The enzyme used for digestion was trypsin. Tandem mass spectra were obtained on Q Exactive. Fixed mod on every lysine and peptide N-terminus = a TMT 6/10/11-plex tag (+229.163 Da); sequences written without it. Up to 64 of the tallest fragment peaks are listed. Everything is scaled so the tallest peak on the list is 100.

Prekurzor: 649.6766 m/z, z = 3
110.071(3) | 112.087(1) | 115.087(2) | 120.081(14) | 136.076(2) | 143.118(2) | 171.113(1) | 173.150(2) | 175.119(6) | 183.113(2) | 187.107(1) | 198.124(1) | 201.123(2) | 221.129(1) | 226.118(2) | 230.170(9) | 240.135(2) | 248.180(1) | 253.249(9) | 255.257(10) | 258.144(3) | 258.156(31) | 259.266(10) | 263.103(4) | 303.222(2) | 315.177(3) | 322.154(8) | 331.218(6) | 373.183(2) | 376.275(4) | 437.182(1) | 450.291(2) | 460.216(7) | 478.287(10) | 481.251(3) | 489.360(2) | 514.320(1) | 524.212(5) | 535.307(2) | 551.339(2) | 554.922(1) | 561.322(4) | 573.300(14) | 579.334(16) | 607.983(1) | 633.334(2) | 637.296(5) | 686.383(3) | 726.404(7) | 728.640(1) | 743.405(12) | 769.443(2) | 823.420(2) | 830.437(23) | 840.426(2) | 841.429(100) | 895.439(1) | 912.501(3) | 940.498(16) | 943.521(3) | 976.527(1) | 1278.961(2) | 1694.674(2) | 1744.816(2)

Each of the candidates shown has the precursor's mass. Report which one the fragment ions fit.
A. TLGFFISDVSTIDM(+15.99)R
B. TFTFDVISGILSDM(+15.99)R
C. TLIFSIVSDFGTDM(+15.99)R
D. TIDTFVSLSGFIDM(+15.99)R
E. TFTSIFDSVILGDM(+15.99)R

Pick B, TFTFDVISGILSDM(+15.99)R. b and y ions matched: 4 for A, 11 for B, 4 for C, 4 for D and 6 for E.

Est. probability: 0.99
Explained peaks: 112.087 = imm. R-NH3; 120.081 = imm. F; 143.118 = int. GI-CO; 171.113 = int. GI; 175.119 = y1; 183.113 = int. IS-H2O; 201.123 = int. IS; 230.170 = tag ion; 240.135 = int. ISG-H2O; 258.144 = int. ISG; 258.156 = y2-CH4SO; 263.103 = int. FD; 303.222 = a1; 322.154 = y2; 331.218 = b1; 373.183 = y3-CH4SO; 437.182 = y3; 450.291 = a2; 460.216 = y4-CH4SO; 478.287 = b2; 524.212 = y4; 551.339 = a3; 561.322 = b3-H2O; 573.300 = y5-CH4SO; 579.334 = b3; 637.296 = y5; 686.383 = y6-CH4SO; 726.404 = b4; 743.405 = y7-CH4SO; 823.420 = b5-H2O; 830.437 = y8-CH4SO; 841.429 = b5; 912.501 = a6; 940.498 = b6; 943.521 = y9-CH4SO